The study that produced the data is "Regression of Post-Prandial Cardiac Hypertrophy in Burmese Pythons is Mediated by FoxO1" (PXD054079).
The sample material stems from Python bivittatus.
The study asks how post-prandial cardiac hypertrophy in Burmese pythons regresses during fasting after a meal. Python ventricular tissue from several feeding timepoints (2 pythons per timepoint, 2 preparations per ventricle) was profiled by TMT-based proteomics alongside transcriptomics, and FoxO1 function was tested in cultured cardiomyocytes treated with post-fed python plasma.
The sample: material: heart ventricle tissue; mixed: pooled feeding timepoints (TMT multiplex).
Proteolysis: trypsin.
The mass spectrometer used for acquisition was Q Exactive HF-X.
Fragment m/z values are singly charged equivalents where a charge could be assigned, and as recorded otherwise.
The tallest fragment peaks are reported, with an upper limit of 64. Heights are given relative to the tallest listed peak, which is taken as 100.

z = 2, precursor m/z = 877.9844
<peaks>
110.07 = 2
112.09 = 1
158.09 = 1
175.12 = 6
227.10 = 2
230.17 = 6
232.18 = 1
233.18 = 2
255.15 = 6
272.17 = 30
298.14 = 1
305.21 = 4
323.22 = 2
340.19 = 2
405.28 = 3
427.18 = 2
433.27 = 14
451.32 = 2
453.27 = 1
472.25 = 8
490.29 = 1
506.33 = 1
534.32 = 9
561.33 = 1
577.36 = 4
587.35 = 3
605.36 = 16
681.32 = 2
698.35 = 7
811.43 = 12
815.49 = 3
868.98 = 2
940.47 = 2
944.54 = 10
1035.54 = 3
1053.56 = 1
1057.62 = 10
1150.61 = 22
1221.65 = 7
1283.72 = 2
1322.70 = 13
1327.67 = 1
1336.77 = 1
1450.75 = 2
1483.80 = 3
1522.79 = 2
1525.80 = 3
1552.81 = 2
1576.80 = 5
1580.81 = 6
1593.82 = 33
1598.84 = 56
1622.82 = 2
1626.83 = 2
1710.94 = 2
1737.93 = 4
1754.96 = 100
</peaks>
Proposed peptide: [TMTpro]-QTAPLELPEAEPR
Certainty: secure
Monoisotopic mass: 1753.9535 Da
Intensity explained: 68%
Backbone bonds with an ion: 10 of 12
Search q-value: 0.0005
Protein match: F-box only protein 7 (FBXO7, A0A9F2KVW0)
Residues: 10-22
Taxon: Python bivittatus
Observed mass: 1753.954 Da
Order not shown by the fragments: P8-E9, A10-E11
Peak annotations: 1754.96 is precursor; 272.17 is y2; 1150.61 is y10; 605.36 is b3; 433.27 is b1; 1322.70 is y12; 811.43 is y7; 944.54 is b6; 1057.62 is b7; 534.32 is b2; 472.25 is y4; 698.35 is y6; 1221.65 is y11; 255.15 is y2-NH3; 175.12 is y1; 305.21 is whole tag; 577.36 is a3; 405.28 is a1; 1483.80 is b11; 587.35 is b3-H2O; 815.49 is b5; 427.18 is int(PEAE); 868.98 is precursor-H2O++; 340.19 is int(PLE); 940.47 is y8; 681.32 is y6-NH3; 1283.72 is b9; 227.10 is int(PE); 298.14 is int(PEA); 506.33 is a2; 453.27 is int(PLEL); 1053.56 is y9; 158.09 is y1-NH3; 112.09 is Imm-R-NH3